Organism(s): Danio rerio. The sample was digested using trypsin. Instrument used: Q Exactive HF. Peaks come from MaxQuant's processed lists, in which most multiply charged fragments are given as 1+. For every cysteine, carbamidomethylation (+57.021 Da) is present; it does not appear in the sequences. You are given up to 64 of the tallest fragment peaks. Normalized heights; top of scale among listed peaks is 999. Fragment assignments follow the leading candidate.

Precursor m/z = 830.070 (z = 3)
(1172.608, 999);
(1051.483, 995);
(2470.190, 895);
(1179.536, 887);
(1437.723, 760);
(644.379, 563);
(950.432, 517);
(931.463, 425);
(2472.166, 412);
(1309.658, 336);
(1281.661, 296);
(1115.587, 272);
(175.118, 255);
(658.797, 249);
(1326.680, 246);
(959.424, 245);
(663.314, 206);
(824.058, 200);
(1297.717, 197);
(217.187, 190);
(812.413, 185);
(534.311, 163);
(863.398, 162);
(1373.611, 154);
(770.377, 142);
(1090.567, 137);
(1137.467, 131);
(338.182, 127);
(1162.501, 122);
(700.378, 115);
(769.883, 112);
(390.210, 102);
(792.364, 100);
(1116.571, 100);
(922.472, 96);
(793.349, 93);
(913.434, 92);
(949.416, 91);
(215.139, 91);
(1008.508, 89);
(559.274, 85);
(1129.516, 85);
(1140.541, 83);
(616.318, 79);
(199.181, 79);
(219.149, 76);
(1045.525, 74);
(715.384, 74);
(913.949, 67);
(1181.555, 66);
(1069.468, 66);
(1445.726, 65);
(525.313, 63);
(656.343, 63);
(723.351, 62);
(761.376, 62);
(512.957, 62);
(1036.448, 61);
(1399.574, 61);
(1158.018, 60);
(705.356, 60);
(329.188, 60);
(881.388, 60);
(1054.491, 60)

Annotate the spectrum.
175.12: y(1)
390.21: y(4)
663.31: y(6)
792.36: y(7)
863.40: y(8)
950.43: y(9)
1051.48: y(10)
1179.54: y(11)
658.80: y(12)++
1373.61: y(13)
616.32: b(5)
715.38: b(6)
931.46: b(8)
1115.59: b(10)
1172.61: b(11)
1309.66: b(12)
1437.72: b(13)
769.88: b(14)++
913.43: b(17)++
1162.50: y(11)-NH3
770.38: y(15)-H2O++
1158.02: y(22)-NH3++
761.38: b(14)-NH3++
1281.66: a(12)
824.06: p-H2O+++

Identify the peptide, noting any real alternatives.
- RQPYAVSELAGHQTSAESWGTGR | 99%

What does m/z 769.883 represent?
That peak, m/z 769.883, is b(14)++: the first 14 residues (RQPYAVSELAGHQT), charge 2+.

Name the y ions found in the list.
y1, y4, y6, y7, y8, y9, y10, y11, y12 and y13.

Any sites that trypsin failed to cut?
After R1; 1 in total.